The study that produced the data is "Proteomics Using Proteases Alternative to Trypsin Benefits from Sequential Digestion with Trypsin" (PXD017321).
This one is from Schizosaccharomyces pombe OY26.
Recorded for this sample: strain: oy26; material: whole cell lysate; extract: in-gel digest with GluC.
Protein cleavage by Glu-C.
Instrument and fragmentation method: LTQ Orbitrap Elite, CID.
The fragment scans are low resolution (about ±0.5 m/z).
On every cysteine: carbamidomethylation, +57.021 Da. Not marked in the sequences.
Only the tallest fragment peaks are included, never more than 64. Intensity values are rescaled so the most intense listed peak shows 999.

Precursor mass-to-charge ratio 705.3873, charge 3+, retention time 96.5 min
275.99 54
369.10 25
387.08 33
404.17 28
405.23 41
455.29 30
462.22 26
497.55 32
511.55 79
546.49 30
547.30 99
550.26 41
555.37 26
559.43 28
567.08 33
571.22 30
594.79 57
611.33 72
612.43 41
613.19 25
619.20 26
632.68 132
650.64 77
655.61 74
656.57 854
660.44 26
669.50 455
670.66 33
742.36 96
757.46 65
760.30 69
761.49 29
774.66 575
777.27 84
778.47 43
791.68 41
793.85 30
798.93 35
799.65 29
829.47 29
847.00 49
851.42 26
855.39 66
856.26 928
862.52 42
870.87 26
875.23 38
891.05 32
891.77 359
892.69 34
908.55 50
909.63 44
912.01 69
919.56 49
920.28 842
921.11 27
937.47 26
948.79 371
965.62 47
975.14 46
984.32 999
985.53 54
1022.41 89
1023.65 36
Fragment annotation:
| m/z | ion |
|---|---|
| 984.32 | b19++ |
| 656.57 | b19+++ |
| 920.28 | b18++ |
| 632.68 | b13++ |
| 547.30 | y10++ or b11++ |
| 742.36 | b15++ |
| 1022.41 | y9+ |
| 777.27 | b8-H2O+ |
| 611.33 | b6+ |
| 855.39 | b17++ |
| 405.23 | y3+ |
| 798.93 | b16++ |
| 660.44 | y12++ |
Rank 1: VQAKIAPSLLAGDFANLEKE (0.99)
Chemical formula: C95H156N24O30
Calculated mass: 2113.1419 Da
Precursor error: -0.9 ppm
Cleavages seen: 9 of 19
Source protein: Ribulose-phosphate 3-epimerase (SPAC31G5.05c, O14105)
Location: 2-21
Species: Schizosaccharomyces pombe
Precursor neutral mass: 2113.140 Da
Order not shown by the fragments: V1-A6, P7-S8, L9-A11, G12-D13, F14-A15